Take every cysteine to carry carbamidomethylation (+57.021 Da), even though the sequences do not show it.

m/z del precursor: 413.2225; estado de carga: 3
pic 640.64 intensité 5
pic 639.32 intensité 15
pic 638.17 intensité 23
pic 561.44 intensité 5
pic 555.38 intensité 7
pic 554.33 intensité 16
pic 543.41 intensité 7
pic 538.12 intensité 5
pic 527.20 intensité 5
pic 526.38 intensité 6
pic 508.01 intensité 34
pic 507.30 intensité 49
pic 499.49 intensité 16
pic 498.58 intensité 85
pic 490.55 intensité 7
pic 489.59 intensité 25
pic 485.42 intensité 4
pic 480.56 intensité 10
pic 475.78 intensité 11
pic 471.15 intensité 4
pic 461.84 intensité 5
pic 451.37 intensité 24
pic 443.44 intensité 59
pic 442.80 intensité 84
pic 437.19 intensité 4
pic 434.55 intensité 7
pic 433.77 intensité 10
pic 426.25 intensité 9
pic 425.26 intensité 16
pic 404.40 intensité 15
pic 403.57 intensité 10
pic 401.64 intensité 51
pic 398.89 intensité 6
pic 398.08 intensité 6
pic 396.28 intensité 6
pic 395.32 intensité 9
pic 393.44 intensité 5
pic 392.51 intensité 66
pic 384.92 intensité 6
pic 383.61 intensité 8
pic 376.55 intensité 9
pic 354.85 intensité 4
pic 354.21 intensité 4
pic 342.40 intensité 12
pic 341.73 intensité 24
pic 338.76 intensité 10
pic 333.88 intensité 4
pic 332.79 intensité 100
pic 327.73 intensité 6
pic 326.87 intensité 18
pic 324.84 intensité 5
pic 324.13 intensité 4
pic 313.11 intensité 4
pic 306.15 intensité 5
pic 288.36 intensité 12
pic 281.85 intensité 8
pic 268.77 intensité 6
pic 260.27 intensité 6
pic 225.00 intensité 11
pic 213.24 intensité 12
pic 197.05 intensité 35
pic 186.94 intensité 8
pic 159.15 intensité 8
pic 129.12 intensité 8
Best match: [Gln->pyro-Glu]-QIETTKEHIR (very strong, 99%)
Modifications: cyclisation to pyroglutamate on the N-terminus
Monoisotopic mass: 1236.6463 Da
Intensity explained: 34%
Source protein: RNA helicase (OsJ_05035, B9F1R2)
Residues whose order the peaks leave open: I9-R10
Annotated peaks:
442.80: y7 2+
392.51: y6 2+
507.30: y8 2+
197.05: a2
341.73: y5 2+
554.33: y4
425.26: y3
213.24: y3 2+
288.36: y2
225.00: b2
475.78: b8 2+
338.76: y8 3+
376.55: y9 3+
555.38: y4 iso1
437.19: b4-H2O
354.21: b3

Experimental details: The analysed material came from Oryza sativa. Experimental condition: material: undifferentiated cultured cells; extract: tryptic digest. Proteolytic enzyme: trypsin. The mass spectrometer was LTQ Orbitrap. Fragment tolerance: 0.5 m/z.